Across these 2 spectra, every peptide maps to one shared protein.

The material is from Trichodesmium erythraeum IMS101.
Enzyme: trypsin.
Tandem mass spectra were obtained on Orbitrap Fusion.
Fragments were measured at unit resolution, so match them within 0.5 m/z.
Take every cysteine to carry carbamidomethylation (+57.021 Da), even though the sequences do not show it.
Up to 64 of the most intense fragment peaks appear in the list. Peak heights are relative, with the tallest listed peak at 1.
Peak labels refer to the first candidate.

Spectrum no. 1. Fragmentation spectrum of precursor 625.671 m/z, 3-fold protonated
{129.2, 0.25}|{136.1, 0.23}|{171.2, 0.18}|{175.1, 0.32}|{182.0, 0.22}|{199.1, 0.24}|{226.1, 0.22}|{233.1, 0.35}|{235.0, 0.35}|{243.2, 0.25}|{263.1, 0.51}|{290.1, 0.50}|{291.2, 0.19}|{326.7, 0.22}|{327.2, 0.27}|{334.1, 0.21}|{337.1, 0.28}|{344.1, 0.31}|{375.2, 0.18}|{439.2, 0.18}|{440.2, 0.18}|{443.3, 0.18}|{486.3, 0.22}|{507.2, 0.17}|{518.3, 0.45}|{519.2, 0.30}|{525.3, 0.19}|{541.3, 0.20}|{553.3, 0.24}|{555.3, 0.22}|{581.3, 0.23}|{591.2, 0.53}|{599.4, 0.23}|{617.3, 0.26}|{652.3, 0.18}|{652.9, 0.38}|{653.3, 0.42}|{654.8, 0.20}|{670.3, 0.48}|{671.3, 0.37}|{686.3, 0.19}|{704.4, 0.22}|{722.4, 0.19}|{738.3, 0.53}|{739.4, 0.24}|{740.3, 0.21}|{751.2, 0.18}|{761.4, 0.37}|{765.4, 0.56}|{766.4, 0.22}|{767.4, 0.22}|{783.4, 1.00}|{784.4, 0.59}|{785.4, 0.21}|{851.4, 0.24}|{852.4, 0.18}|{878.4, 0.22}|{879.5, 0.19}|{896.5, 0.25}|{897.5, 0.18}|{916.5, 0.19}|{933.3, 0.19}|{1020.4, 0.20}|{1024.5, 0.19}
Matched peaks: {"591.2": "y5", "738.3": "y6", "851.4": "y7", "344.1": "b3", "599.4": "b6", "670.3": "b7", "783.4": "b8", "896.5": "b9", "1024.5": "b10", "581.3": "b6-H2O", "652.3": "b7-H2O", "653.3": "b7-NH3", "765.4": "b8-H2O", "739.4": "y6 iso1", "784.4": "b8 iso1", "897.5": "b9 iso1"}
Likeliest peptide: KTNPGTALLQLFNENKS
Estimated probability: 0.99

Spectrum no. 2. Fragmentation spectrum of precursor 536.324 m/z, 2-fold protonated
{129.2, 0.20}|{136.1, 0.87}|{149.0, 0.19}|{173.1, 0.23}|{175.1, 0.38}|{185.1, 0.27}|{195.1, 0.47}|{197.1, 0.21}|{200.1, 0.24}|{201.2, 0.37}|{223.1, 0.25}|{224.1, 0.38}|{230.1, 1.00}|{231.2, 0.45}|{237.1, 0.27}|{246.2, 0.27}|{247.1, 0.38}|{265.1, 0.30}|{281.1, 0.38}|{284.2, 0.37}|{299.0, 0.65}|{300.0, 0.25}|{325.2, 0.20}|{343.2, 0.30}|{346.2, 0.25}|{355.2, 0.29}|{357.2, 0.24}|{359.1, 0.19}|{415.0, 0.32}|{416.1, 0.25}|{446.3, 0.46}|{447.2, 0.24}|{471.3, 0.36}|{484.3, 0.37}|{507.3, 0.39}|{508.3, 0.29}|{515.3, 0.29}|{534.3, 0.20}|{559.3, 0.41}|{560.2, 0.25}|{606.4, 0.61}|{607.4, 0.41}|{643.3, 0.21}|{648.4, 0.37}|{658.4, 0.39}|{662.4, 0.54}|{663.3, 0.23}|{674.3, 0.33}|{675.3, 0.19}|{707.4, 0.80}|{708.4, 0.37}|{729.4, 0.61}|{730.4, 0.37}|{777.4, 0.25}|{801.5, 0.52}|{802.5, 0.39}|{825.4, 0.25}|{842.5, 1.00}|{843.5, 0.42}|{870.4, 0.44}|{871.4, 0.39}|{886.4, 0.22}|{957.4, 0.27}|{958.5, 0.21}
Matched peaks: {"246.2": "y2", "446.3": "y4", "559.3": "y5", "658.4": "y6", "729.4": "y7", "842.5": "y8", "230.1": "b2", "343.2": "b3", "129.2": "y1-H2O", "357.2": "y3-H2O", "325.2": "b3-H2O", "730.4": "y7 iso1", "843.5": "y8 iso1"}
Likeliest peptide: TQLAVIAEVK
Estimated probability: 0.99

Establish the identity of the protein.
Indole-3-glycerol phosphate synthase (trpC, Q10ZM7).

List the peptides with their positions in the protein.
TQLAVIAEVK (77-86), KTNPGTALLQLFNENKS (281-297).

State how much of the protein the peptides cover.
9% of the sequence (27 out of 297 residues).